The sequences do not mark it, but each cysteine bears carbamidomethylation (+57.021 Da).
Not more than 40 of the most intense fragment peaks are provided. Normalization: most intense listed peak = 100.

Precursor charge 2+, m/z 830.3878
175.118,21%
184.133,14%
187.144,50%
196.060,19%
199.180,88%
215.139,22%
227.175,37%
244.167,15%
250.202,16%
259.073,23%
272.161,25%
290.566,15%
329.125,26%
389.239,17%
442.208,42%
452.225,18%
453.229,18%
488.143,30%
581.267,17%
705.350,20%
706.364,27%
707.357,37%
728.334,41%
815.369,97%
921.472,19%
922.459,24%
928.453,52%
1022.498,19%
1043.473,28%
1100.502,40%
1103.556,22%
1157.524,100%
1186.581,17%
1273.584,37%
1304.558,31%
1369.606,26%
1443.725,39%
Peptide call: LIEM(+15.99)GGDISFENYR [0.99]
Molecular formula: C72H110N18O25S; Calculated mass: 1658.7610 Da; Precursor error: +0.0 ppm; Intensity explained: 50%; Backbone bonds with an ion: 11 of 13; Protein match: 3-phosphoshikimate 1-carboxyvinyltransferase (aroA, O67494)
Assigned peaks:
175.118,21% y1
184.133,14% n/a
187.144,50% n/a
196.060,19% n/a
199.180,88% a2
215.139,22% n/a
227.175,37% b2
244.167,15% n/a
250.202,16% n/a
259.073,23% n/a
272.161,25% n/a
290.566,15% n/a
329.125,26% n/a
389.239,17% n/a
442.208,42% n/a
452.225,18% y3
453.229,18% n/a
488.143,30% n/a
581.267,17% y4
705.350,20% n/a
706.364,27% n/a
707.357,37% n/a
728.334,41% y5
815.369,97% y6
921.472,19% n/a
922.459,24% n/a
928.453,52% y7
1022.498,19% n/a
1043.473,28% y8
1100.502,40% y9
1103.556,22% n/a
1157.524,100% y10
1186.581,17% n/a
1273.584,37% n/a
1304.558,31% y11
1369.606,26% y12-CH4SO
1443.725,39% n/a

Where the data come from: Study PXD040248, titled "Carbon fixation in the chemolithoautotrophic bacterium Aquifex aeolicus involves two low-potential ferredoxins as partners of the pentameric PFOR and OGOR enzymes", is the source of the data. The sample was sourced from Aquifex aeolicus. Experimental condition: strain: VF5; material: cells; medium: SME mineral medium with thiosulfate under H2/CO2; time: late exponential phase; extract: total protein extract (5% SDS), S-Trap digestion. Digestion was done with trypsin. Spectra were recorded on Q Exactive using HCD fragmentation.